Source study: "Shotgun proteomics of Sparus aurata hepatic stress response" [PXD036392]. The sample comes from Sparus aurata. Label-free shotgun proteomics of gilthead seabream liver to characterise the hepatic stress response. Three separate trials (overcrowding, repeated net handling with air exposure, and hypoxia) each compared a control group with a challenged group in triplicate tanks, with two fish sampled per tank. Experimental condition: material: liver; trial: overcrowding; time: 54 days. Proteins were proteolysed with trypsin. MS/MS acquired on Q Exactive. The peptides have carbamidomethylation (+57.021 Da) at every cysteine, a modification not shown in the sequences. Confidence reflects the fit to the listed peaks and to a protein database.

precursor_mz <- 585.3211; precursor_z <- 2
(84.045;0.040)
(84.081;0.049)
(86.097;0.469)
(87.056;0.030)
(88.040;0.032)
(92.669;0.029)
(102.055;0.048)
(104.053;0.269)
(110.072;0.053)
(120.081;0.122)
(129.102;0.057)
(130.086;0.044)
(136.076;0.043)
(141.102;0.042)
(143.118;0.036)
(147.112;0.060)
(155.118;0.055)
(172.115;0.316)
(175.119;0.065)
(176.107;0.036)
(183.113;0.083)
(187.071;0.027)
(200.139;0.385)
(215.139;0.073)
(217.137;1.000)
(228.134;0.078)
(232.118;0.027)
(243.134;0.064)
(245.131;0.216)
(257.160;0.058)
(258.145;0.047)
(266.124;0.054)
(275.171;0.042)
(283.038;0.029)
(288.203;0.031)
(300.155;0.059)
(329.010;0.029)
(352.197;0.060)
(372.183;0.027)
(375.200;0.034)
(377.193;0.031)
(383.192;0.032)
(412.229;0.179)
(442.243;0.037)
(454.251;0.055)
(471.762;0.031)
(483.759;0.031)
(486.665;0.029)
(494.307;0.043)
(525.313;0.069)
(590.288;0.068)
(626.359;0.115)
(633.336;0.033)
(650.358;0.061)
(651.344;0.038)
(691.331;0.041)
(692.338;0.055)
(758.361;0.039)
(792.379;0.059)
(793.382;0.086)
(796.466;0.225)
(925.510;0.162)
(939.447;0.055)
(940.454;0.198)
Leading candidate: MLEGLTLHQK [very high, 99%]
PTMs: none
Theoretical neutral mass: 1168.6274 Da
Mass error: +0.2 ppm
Bond coverage: 7 of 9
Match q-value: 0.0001
Observed mass: 1168.628 Da
Residues the ladder does not order: M1-L2, G4-L5
Fragment ions: imm. E-H2O at 84.045, imm. K-NH3 at 84.081, imm. L/I at 86.097, imm. E at 102.055, imm. M at 104.053, imm. H at 110.072, y1-H2O at 129.102, y1-NH3 at 130.086, y1 at 147.112, internal EG at 187.071, internal LT at 215.139, a2 at 217.137, internal LE at 243.134, b2 at 245.131, y2-H2O at 257.160, y2-NH3 at 258.145, internal HQ at 266.124, y2 at 275.171, internal LEG at 300.155, internal TLH at 352.197, y3 at 412.229, y8-H2O^2+ at 454.251, y4 at 525.313, y5 at 626.359, y7 at 796.466, y8 at 925.510
Likely interfering peptide: NIFTTAQSER, 2+, precursor 583.79. Ions: y1 at 175.119, b2 at 228.134, b3 at 375.200, y5 at 590.288, y6 at 691.331, y7 at 792.379, y8 at 939.447